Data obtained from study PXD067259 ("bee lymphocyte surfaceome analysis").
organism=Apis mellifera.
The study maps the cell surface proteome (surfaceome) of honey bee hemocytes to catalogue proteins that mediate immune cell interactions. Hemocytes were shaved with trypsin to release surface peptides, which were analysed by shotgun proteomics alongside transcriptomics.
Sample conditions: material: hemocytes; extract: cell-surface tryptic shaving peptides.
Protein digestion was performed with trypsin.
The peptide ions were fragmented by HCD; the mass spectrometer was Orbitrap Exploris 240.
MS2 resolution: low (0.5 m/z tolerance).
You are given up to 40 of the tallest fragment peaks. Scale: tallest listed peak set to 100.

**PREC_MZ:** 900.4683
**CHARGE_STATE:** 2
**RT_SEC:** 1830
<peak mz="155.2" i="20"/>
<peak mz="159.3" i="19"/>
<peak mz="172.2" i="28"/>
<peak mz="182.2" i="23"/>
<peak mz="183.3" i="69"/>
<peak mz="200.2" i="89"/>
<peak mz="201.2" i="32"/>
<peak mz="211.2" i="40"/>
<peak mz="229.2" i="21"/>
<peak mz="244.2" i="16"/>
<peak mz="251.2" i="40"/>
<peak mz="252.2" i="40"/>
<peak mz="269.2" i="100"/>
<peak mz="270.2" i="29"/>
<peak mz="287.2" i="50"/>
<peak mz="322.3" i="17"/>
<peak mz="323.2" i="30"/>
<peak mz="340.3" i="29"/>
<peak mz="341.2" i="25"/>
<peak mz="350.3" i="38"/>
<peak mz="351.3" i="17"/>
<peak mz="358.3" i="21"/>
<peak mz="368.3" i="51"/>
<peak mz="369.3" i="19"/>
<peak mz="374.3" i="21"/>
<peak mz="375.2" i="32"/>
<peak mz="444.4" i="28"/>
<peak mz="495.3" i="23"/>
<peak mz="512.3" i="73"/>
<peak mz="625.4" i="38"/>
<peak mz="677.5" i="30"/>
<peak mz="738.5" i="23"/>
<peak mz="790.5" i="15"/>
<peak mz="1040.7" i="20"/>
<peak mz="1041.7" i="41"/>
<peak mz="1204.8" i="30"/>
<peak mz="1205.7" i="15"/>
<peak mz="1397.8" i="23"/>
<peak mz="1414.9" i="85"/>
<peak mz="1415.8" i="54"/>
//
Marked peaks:
172.2 → a2
182.2 → b2-H2O
183.3 → b2-NH3
200.2 → b2
244.2 → y2-NH3
269.2 → b3-H2O
287.2 → b3
358.3 → a4 or y3-NH3
368.3 → b4-H2O
375.2 → y3
495.3 → y4-NH3
512.3 → y4
625.4 → y5
738.5 → y6
1041.7 → y9
1204.8 → y10
1205.7 → y10 iso1
1397.8 → y12-NH3 or a13
1414.9 → y12
1415.8 → y12 iso1
Peptide call: QASVPLYSTDILHNNK
Est. probability: 99%
Lower-ranked matches: nothing close
Modified residues: none; Elemental formula: C79H126N22O26; Matched intensity: 62%